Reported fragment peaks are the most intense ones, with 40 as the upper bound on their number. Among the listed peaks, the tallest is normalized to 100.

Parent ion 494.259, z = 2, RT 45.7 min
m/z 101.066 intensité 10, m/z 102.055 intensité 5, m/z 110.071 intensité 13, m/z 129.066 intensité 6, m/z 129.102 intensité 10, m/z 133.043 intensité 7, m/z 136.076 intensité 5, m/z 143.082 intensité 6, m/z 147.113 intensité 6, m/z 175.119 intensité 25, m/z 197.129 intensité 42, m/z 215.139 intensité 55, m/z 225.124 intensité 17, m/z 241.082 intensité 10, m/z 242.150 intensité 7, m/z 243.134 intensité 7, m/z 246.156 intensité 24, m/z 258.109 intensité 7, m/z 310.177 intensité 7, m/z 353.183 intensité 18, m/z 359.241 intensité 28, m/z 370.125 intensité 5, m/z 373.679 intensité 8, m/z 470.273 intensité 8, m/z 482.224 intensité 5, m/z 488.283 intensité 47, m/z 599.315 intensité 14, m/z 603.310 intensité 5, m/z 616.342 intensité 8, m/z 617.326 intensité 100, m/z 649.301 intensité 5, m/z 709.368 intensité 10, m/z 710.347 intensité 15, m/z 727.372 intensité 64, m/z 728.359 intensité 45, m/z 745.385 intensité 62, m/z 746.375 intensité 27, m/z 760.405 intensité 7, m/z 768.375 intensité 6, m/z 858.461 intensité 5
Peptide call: none found

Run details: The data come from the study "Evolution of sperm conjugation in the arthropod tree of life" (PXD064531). Recorded for this sample: organism: Lepyronia quadrangularis; material: spermatostyles (pooled from several males); extract: SDS-PAGE gel slice, in-gel tryptic digest; fraction: gel slice 2. The proteins had been digested by trypsin. Spectra from Orbitrap Fusion Lumos.